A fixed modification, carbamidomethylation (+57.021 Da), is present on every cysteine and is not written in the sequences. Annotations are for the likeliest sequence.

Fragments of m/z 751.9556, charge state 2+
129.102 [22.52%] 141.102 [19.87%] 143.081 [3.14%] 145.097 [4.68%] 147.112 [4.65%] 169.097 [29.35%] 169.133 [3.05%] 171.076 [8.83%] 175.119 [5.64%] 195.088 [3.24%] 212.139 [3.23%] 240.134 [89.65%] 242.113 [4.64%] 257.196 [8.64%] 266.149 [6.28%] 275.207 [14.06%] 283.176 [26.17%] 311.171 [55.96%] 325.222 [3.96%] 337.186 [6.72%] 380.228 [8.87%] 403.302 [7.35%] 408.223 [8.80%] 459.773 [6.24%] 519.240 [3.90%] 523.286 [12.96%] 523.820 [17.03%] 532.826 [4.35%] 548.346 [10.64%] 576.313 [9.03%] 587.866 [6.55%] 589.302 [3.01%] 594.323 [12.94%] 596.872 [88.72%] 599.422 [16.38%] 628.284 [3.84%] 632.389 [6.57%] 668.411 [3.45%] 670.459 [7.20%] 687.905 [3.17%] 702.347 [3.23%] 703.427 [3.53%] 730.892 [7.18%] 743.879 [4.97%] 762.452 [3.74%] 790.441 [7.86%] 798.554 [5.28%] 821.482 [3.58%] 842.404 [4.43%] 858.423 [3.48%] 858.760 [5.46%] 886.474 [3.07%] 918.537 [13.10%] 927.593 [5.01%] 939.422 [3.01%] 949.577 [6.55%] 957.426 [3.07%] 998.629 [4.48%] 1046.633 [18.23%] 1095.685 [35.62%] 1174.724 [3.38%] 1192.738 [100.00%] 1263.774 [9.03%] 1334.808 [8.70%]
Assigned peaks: y1 +K (147.112); y2 +K (275.207); y3 +K (403.302); y5 +PV (599.422); y6 +A (670.459); y7 +K (798.554); y8 +E (927.593); y9 +A (998.629); y10 +P (1095.685); y10 2+ (548.346); y11 +P (1192.738); y11 2+ (596.872); y12 +A (1263.774); y12 2+ (632.389); y13 +A (1334.808); y14 2+ +A (703.427); b2 +PA (169.097); b3 +A (240.134); b4 +A (311.171); b5 +P (408.223); b7 +PA (576.313); y1-H2O (129.102); y2-H2O (257.196); y11-H2O (1174.724); y11-H2O 2+ (587.866); b10-H2O (886.474); a2 (141.102); a3 (212.139); a4 (283.176); a5 (380.228); int AA (143.081); int APP (266.149); int PVK (325.222); int AAPP (337.186); int PPAEK (523.286); int PPAEKA (594.323)
Possible identities:
1. PAAAPPAEKAPVKKK: confident
PTMs: none | Elemental formula: C69H119N19O18 | Calculated mass: 1501.8980 Da | Error: -0.9 ppm | Cleavages seen: 13 of 14 | From protein: Histone H1.2 (H1-2, P16403) | Organism: Homo sapiens | Precursor neutral mass: 1501.897 Da

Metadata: Sample origin: Homo sapiens. Conditions of this sample: clinical group: histologically normal; time: fetal; material: testis; extract: basic reversed-phase peptide fractionation; method: basic reversed-phase fractionation, LTQ Orbitrap Elite; fraction: 11. MS/MS fragmentation: HCD.